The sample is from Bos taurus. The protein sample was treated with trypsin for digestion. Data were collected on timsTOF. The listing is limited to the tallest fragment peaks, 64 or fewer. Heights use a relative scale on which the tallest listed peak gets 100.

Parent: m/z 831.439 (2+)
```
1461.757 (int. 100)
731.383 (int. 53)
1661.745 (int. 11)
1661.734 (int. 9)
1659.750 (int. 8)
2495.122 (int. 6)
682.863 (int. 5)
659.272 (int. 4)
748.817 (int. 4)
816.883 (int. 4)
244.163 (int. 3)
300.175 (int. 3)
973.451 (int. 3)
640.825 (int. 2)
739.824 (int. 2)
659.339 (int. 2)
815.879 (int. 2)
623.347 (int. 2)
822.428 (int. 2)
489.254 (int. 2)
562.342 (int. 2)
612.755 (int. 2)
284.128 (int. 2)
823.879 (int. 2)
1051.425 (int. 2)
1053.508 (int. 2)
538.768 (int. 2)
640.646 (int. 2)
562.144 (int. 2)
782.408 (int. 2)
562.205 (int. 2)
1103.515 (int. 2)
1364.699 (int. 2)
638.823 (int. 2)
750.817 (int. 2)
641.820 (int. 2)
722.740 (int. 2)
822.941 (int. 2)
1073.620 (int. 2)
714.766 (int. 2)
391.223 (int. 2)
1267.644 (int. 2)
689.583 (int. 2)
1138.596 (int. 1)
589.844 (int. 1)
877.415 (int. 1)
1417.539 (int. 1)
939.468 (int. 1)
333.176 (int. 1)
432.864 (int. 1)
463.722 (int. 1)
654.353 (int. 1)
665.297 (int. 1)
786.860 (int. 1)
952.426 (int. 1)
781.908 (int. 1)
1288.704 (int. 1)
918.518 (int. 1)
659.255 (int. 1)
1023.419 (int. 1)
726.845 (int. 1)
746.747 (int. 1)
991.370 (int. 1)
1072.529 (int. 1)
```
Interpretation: VTPPEGYDVITVFPK
Confidence in the match: 0.99
Modifications: none; Matched intensity: 60%; Backbone bonds with an ion: 8 of 14; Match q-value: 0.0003; Precursor neutral mass: 1660.863 Da; Stretches of unproven order: G6-Y7, D8-V12, P14-K15
What each peak is:
```
1461.757 (int. 100) "y13"
731.383 (int. 53) "y13++"
1661.745 (int. 11) "unknown"
1661.734 (int. 9) "unknown"
1659.750 (int. 8) "unknown"
2495.122 (int. 6) "unknown"
682.863 (int. 5) "y12++"
659.272 (int. 4) "unknown"
748.817 (int. 4) "unknown"
816.883 (int. 4) "unknown"
244.163 (int. 3) "y2"
300.175 (int. 3) "unknown"
973.451 (int. 3) "unknown"
640.825 (int. 2) "unknown"
739.824 (int. 2) "unknown"
659.339 (int. 2) "unknown"
815.879 (int. 2) "unknown"
623.347 (int. 2) "unknown"
822.428 (int. 2) "precursor-H2O++"
489.254 (int. 2) "unknown"
562.342 (int. 2) "unknown"
612.755 (int. 2) "unknown"
284.128 (int. 2) "unknown"
823.879 (int. 2) "unknown"
1051.425 (int. 2) "unknown"
1053.508 (int. 2) "b10-H2O"
538.768 (int. 2) "unknown"
640.646 (int. 2) "unknown"
562.144 (int. 2) "unknown"
782.408 (int. 2) "y14++ isotope"
562.205 (int. 2) "unknown"
1103.515 (int. 2) "unknown"
1364.699 (int. 2) "y12"
638.823 (int. 2) "unknown"
750.817 (int. 2) "unknown"
641.820 (int. 2) "unknown"
722.740 (int. 2) "unknown"
822.941 (int. 2) "precursor-NH3++"
1073.620 (int. 2) "unknown"
714.766 (int. 2) "unknown"
391.223 (int. 2) "y3"
1267.644 (int. 2) "y11"
689.583 (int. 2) "unknown"
1138.596 (int. 1) "y10"
589.844 (int. 1) "unknown"
877.415 (int. 1) "unknown"
1417.539 (int. 1) "unknown"
939.468 (int. 1) "unknown"
333.176 (int. 1) "unknown"
432.864 (int. 1) "unknown"
463.722 (int. 1) "unknown"
654.353 (int. 1) "unknown"
665.297 (int. 1) "unknown"
786.860 (int. 1) "unknown"
952.426 (int. 1) "unknown"
781.908 (int. 1) "y14++"
1288.704 (int. 1) "unknown"
918.518 (int. 1) "y8"
659.255 (int. 1) "unknown"
1023.419 (int. 1) "unknown"
726.845 (int. 1) "unknown"
746.747 (int. 1) "unknown"
991.370 (int. 1) "unknown"
1072.529 (int. 1) "unknown"
```